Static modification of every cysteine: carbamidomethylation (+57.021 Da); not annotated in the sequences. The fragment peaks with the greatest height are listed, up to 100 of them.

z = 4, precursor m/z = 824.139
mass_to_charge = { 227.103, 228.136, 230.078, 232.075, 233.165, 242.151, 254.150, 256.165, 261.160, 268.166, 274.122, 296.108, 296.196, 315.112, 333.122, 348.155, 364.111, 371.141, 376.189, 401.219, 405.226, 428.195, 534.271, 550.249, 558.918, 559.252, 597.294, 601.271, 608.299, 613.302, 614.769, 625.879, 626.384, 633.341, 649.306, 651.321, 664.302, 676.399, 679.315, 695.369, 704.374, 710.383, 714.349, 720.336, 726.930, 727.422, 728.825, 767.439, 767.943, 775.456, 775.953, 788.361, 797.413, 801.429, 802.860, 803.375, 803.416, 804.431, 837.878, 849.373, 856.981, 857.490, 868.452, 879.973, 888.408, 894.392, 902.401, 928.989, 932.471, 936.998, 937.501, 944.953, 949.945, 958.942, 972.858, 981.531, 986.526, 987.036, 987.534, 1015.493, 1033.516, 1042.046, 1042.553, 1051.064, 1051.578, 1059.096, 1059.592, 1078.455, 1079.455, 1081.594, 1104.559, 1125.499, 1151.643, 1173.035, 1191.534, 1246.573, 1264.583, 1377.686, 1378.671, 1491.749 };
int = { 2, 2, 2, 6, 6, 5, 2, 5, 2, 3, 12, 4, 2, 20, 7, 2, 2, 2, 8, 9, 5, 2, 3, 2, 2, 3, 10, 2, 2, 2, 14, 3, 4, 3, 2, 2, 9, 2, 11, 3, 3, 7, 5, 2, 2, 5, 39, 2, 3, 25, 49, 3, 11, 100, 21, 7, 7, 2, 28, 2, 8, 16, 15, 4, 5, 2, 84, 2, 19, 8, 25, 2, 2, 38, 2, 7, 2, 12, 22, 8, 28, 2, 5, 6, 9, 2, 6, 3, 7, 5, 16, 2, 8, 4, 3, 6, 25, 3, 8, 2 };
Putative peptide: RGSSYGAPHADEVEFAELICATMPAVEMVR
How sure: confident
Modifications: only the fixed ones | Chemical formula: C141H221N39O46S3 | Share of listed intensity explained: 54% | Backbone bonds with an ion: 17 of 29 | Protein: Glutamate-1-semialdehyde 2,1-aminomutase (hemL, Q1DFA7) | Protein positions: 83-112 | Stretches of unproven order: R1-A7, P8-D11, F15-A16, M28-R30
Peak annotations:
- 405.226: y3
- 534.271: y4
- 633.341: y5
- 704.374: y6
- 801.429: y7
- 401.219: y7 2+
- 932.471: y8
- 1033.516: y9
- 1104.559: y10
- 1264.583: y11
- 679.315: b7
- 550.249: b11 2+
- 614.769: b12 2+
- 664.302: b13 2+
- 728.825: b14 2+
- 837.878: b16 2+
- 558.918: b16 3+
- 902.401: b17 2+
- 958.942: b18 2+
- 1015.493: b19 2+
- 1246.573: y11-H2O
- 949.945: b18-H2O 2+
- 1173.035: b22-NH3 2+
- 651.321: a7
- 232.075: internal-CA
- 268.166: internal-PAV
- 315.112: internal-CAT-H2O
- 333.122: internal-CAT
- 348.155: internal-EFA
- 376.189: internal-VEF
- 559.252: b16 3+ 13C
Likely also present: ICPIETPEGPNIGLIASLSTYAR (3+), giving b2 274.122, b5 613.302, y6 710.383, b6 714.349, y7 797.413, y8 868.452, y9 981.531, y11 1151.643, b13 1378.671, b14 1491.749

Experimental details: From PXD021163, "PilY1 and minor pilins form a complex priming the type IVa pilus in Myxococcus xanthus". Sample from Myxococcus xanthus DK 1622. Sample conditions: strain: DK1622 derivative. The protein sample was treated with trypsin for digestion. Instrument: Q Exactive.